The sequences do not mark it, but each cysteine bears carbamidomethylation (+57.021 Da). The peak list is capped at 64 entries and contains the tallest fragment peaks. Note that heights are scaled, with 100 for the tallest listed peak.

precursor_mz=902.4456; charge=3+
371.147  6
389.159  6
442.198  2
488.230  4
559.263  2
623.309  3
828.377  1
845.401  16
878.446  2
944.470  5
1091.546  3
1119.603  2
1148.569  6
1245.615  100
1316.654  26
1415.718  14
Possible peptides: {"FDTDVLALFETHAGGDRAGRICQR": "weak"}
Neutral mass: 2704.315 Da
Ions assigned: y4-NH3 = 559.263; y11++ = 623.309; b16++ = 845.401; y11 = 1245.615; y12 = 1316.654

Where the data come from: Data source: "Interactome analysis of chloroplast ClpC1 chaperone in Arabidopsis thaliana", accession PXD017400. Sample source (organism): Arabidopsis thaliana. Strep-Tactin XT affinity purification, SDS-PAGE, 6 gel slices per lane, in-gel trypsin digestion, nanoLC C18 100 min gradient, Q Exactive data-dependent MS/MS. Experimental condition: material: rosette leaf, StrepTactin affinity eluate. Proteolysis was carried out with trypsin. The experiment used Q Exactive as its mass spectrometer.